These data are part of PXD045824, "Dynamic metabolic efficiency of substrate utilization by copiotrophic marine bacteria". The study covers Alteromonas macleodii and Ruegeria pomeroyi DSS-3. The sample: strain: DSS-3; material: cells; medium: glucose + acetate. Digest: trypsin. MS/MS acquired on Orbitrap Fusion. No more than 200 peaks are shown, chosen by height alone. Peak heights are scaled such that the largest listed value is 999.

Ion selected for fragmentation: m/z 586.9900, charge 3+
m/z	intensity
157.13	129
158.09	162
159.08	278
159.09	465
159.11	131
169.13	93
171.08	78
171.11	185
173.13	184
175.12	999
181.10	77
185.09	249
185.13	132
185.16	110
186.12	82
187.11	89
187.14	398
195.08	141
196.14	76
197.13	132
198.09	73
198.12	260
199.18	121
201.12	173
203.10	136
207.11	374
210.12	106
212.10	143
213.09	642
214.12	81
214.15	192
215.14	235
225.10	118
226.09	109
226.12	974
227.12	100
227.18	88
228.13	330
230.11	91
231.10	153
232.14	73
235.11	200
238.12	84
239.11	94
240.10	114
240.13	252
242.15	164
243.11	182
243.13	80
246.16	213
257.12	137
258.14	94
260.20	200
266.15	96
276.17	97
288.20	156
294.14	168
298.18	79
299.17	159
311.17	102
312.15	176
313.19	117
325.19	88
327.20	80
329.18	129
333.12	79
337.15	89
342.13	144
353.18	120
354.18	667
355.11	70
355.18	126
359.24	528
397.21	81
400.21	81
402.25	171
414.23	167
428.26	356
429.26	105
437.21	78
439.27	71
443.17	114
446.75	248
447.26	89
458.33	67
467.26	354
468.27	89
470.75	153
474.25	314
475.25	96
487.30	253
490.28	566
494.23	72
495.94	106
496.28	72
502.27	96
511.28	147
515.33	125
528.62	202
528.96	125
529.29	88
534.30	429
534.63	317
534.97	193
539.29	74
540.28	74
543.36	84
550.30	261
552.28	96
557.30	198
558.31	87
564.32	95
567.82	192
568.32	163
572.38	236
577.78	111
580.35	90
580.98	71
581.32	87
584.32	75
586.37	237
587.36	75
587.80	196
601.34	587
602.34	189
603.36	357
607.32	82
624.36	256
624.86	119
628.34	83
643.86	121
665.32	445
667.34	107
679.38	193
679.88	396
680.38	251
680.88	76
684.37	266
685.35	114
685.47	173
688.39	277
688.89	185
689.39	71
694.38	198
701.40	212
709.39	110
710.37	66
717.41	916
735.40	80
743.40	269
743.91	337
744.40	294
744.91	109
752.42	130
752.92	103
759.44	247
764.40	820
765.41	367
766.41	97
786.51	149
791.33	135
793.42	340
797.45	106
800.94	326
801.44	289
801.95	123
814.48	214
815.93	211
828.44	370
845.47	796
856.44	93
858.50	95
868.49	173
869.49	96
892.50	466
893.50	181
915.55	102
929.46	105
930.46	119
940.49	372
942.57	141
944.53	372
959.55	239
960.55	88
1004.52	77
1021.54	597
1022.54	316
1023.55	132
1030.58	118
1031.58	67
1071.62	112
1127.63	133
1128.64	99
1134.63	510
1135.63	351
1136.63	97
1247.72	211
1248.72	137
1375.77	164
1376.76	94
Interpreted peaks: y1 +R at 175.12; y2 +A at 246.16; y3 +L at 359.24; y4 +Q at 487.30; y5 +N at 601.34; y6 +Y at 764.40; y7 +K at 892.50; y7++ at 446.75; y8 +E at 1021.54; y8++ at 511.28; y9 +I at 1134.63; y9++ at 567.82; y10 +I at 1247.72; y10++ at 624.36; y11 +Q at 1375.77; y11++ at 688.39; y12++ +Q at 752.42; y13++ +P at 800.94; y13+++ at 534.30; b2 +GT at 159.08; y1-NH3 at 158.09; y5-NH3 at 584.32; y8-NH3 at 1004.52; y8-H2O++ at 502.27; y11-H2O++ at 679.38; y11-NH3++ at 679.88; y12-NH3++ at 743.91; b3-H2O at 238.12; b5-H2O at 494.23; b6-H2O at 607.32; a3 at 228.13; precursor-H2O+++ at 580.98; internal QLA at 313.19; internal PQQ at 354.18; internal PQQI at 467.26; internal PQQIIE at 709.39; internal PQQ isotope at 355.18; y7++ isotope at 447.26; internal PQQI isotope at 468.27; y13+++ isotope at 534.63; y13+++ 2nd isotope at 534.97; y9++ isotope at 568.32; y5 isotope at 602.34; y10++ isotope at 624.86; y11-NH3++ isotope at 680.38; y11-NH3++ 2nd isotope at 680.88; y11++ isotope at 688.89; y11++ 2nd isotope at 689.39; y6 isotope at 765.41; y6 2nd isotope at 766.41; y13++ isotope at 801.44; y13++ 2nd isotope at 801.95; y7 isotope at 893.50; y8 isotope at 1022.54; y8 2nd isotope at 1023.55; y9 isotope at 1135.63; y9 2nd isotope at 1136.63; y10 isotope at 1248.72; y11 isotope at 1376.76
Suggested sequence: GTPQQIIEKYNQLAR [high, 99%]
Chemical formula: C77H127N23O24
Calculated mass: 1757.9424 Da
Precursor mass error: +3.3 ppm
Explained intensity: 38%
Bonds covered: 13 of 14
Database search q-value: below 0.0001
Protein match: DUF4167 domain-containing protein (SPO2459, Q5LQM9)
Taxon: Ruegeria pomeroyi
Stretches of unproven order: G1-T2
Likely interfering peptide: ETVQNLMALR, 2+, precursor 587.82. Ions: b2 at 231.10; y2 at 288.20; y4 at 490.28; y5 at 603.36; b6 at 685.35; y6 at 717.41; y7 at 845.47; y8 at 944.53